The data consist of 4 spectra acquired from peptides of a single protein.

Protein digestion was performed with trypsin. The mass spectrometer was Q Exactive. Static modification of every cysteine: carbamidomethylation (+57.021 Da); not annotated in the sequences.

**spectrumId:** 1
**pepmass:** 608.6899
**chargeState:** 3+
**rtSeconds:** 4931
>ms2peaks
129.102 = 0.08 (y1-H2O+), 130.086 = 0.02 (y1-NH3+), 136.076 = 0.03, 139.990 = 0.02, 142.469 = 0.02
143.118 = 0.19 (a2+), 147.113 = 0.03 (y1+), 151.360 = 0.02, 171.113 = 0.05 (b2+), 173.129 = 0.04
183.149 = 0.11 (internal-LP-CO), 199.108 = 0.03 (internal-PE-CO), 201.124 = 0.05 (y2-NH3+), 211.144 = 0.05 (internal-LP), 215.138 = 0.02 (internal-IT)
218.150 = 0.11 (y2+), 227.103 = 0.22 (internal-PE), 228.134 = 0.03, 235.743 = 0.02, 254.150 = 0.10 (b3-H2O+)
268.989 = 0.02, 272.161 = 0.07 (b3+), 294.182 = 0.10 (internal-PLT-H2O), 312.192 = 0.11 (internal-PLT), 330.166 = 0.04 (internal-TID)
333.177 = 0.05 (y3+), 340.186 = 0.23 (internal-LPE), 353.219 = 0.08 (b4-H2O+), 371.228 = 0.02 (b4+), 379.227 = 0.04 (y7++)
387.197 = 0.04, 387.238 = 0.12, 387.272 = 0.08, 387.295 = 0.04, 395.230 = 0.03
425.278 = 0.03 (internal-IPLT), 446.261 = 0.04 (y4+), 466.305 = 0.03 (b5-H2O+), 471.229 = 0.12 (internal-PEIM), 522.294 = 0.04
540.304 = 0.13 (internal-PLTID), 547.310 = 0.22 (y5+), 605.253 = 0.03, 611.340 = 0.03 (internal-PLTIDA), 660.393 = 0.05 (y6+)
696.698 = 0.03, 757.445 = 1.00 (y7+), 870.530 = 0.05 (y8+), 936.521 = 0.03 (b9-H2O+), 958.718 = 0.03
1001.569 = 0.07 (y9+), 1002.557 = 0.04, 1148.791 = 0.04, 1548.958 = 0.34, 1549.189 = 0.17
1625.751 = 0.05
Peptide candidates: {"GITVLPEIMIPLTIDAK": "99%"}

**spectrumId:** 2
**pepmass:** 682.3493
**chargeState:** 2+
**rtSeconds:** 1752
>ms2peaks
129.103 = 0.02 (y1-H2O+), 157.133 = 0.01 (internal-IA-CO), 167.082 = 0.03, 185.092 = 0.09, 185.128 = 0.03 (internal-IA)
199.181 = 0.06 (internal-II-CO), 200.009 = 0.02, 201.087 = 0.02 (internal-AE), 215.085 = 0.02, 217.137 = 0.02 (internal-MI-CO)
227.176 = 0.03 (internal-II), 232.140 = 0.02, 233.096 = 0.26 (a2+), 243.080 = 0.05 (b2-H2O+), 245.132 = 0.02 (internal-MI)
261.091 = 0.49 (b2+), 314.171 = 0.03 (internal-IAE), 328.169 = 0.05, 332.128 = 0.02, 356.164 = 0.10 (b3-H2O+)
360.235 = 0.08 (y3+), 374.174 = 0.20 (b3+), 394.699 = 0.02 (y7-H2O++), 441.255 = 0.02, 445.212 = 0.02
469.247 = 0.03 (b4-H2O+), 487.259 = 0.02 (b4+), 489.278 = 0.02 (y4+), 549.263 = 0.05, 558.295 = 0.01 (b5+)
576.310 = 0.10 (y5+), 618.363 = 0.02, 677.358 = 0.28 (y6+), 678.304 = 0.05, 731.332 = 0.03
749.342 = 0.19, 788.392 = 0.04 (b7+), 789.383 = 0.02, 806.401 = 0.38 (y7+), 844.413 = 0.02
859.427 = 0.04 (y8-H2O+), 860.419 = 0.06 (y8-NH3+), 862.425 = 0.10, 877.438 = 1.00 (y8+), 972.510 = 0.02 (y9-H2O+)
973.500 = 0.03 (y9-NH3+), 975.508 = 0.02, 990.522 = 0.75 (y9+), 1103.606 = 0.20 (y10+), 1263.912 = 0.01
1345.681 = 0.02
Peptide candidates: {"EMIIAETSEGRK": "99%"}

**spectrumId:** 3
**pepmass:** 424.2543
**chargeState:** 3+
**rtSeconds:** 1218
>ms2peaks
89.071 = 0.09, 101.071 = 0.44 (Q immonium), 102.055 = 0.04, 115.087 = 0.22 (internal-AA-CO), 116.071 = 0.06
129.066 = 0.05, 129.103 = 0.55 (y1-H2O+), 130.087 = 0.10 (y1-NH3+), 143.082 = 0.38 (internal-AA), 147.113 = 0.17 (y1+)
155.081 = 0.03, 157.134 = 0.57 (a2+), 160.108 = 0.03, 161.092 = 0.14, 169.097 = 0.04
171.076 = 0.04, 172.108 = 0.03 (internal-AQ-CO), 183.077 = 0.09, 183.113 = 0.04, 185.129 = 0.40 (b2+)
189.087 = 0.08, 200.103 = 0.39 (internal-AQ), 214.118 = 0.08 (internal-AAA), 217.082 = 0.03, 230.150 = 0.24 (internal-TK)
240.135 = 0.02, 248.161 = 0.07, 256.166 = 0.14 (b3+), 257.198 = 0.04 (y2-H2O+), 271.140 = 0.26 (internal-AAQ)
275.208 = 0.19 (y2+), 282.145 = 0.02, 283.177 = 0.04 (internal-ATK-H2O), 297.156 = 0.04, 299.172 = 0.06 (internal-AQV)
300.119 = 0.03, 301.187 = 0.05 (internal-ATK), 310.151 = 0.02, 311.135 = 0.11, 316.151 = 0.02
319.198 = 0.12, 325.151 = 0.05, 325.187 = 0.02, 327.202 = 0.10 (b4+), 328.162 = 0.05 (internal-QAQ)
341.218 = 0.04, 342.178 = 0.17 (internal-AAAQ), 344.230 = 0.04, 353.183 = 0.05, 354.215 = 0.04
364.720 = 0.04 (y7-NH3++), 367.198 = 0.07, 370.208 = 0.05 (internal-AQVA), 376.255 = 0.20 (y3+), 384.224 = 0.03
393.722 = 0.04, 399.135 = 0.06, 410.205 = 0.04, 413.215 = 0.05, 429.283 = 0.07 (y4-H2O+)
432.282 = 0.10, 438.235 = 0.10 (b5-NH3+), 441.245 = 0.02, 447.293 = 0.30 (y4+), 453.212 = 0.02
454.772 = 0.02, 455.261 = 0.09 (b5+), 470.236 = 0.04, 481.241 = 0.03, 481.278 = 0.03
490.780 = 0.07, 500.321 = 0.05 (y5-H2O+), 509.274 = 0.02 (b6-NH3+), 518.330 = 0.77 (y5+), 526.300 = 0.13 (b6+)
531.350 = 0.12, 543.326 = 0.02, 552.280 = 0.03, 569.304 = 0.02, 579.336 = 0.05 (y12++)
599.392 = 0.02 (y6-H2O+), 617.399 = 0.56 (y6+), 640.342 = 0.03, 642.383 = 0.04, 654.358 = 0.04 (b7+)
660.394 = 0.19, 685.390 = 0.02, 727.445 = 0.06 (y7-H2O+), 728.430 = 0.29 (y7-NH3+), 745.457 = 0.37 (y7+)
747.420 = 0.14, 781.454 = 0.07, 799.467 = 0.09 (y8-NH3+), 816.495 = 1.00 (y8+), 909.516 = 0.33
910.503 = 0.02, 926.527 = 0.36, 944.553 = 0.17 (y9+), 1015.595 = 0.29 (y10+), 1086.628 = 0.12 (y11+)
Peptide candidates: {"LAAAQAQVAATKK": "99%"}
Likely co-fragmented peptide: TSEVIATK (2+), giving b2+ 189.087, y2+ 248.161, y3+ 319.198, y4+ 432.282, y5+ 531.350, y6+ 660.394, y7+ 747.420

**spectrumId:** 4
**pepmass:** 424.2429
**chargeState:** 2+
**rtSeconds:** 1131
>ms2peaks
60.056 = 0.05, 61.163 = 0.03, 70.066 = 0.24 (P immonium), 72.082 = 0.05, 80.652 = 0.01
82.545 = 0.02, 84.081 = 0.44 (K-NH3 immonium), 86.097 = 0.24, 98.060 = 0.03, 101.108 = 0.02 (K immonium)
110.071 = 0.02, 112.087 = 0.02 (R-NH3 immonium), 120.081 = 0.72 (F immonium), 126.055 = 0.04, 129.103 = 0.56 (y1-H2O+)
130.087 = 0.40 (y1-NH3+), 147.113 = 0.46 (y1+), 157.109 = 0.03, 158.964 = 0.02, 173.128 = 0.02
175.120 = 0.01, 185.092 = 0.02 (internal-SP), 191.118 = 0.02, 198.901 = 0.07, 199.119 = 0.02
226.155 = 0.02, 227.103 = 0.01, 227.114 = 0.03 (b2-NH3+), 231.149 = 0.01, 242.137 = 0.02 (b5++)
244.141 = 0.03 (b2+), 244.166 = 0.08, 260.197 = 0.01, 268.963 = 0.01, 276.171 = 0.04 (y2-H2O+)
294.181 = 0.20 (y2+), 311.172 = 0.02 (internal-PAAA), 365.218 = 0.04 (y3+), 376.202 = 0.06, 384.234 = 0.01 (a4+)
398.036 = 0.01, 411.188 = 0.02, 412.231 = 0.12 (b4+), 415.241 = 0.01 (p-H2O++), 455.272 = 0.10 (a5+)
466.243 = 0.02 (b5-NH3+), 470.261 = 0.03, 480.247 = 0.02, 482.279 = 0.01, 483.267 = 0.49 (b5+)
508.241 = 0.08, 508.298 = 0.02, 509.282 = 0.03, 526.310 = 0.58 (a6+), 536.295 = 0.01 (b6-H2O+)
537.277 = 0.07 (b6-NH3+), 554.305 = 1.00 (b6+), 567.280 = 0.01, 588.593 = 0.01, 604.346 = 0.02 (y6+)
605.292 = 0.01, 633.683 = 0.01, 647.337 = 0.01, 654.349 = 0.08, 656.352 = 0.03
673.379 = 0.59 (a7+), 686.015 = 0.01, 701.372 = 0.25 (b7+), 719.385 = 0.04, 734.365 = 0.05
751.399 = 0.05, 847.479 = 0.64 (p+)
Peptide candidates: {"RSPAAAFK": "99%"}

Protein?
Pyruvate, phosphate dikinase (ppdK, A0A0B7GVS2, Treponema phagedenis).

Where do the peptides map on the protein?
RSPAAAFK (356-363), EMIIAETSEGRK (595-606), GITVLPEIMIPLTIDAK (713-729), LAAAQAQVAATKK (884-896).

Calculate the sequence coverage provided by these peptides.
50 of 896 residues, which is 6%.